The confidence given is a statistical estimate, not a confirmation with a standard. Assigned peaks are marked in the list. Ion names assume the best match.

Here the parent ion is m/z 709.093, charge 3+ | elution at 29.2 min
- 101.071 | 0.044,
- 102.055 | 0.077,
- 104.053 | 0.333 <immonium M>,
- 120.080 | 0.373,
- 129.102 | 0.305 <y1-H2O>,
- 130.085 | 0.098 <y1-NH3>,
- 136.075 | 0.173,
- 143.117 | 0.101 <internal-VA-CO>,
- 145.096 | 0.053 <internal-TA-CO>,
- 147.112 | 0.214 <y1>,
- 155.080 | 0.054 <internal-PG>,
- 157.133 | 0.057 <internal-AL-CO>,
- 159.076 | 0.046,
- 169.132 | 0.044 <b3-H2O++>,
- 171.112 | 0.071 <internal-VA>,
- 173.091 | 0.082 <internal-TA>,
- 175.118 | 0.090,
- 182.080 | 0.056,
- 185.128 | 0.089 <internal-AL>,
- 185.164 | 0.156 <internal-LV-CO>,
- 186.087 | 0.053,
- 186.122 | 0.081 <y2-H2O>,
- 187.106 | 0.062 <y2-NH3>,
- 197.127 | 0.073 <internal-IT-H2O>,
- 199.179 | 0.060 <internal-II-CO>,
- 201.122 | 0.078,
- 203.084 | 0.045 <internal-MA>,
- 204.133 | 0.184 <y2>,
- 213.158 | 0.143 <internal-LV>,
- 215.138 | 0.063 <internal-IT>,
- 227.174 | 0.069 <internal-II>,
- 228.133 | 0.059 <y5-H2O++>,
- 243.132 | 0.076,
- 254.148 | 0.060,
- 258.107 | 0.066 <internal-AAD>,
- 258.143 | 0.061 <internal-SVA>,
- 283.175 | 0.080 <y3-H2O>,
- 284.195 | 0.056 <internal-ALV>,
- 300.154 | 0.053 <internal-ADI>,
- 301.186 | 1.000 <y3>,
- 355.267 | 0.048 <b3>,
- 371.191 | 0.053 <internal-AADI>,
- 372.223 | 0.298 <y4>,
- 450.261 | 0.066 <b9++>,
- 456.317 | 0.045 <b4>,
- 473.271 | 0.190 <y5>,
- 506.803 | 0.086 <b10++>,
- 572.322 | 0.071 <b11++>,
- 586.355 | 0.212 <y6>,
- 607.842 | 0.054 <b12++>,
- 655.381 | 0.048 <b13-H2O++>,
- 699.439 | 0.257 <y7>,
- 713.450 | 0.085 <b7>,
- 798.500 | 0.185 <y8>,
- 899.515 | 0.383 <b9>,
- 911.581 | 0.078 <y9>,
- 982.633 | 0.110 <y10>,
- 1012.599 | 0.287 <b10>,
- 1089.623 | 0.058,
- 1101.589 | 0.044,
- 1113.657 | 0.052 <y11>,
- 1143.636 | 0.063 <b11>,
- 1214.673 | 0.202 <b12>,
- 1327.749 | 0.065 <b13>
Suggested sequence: KIITSVAADIMALVLLTAPGK (99%)
Modifications: none
Explained intensity: 85%
Cleavages seen: 15 of 20
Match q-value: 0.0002
Neutral mass: 2124.257 Da
Residues whose order the peaks leave open: K1-I3, S5-A7, A8-D9

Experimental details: Cleavage enzyme: trypsin. MS/MS on Q Exactive HF, fragmentation by HCD.